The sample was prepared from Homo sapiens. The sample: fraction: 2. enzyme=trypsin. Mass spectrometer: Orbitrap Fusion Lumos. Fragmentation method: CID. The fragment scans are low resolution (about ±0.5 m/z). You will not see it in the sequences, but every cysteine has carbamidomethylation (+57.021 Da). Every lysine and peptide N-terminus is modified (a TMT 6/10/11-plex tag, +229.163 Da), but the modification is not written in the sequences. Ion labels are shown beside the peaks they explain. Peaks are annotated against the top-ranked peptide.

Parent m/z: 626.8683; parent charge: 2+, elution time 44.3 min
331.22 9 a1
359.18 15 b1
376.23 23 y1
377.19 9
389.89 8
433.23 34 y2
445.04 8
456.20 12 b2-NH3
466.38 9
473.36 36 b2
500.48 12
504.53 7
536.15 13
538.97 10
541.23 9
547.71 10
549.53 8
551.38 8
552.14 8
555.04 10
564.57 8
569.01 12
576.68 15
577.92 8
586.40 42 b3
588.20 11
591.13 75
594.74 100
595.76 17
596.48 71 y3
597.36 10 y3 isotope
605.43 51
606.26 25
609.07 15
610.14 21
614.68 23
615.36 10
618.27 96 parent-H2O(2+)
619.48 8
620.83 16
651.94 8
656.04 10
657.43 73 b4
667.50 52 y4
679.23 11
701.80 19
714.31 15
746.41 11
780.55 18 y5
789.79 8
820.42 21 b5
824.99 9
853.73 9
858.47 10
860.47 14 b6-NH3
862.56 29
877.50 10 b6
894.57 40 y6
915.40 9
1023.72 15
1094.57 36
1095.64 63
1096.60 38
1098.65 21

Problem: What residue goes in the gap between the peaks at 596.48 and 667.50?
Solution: Measured gap 71.02 versus residue mass 71.04: a match to alanine (A).

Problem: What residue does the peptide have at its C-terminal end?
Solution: The residue is lysine (K).

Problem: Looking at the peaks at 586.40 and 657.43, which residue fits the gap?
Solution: gap=71.03; residue=alanine (A); residue mass=71.04

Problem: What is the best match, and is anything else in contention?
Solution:
1. ENLAYGK (99%)

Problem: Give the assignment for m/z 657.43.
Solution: mz=657.43; ion=b4; description=the first 4 residues (ENLA), charge 1+

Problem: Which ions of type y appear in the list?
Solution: y1, y2, y3, y4, y5 and y6.

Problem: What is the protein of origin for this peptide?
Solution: Fanconi anemia group I protein (FANCI, Q9NVI1), residues 142 to 148.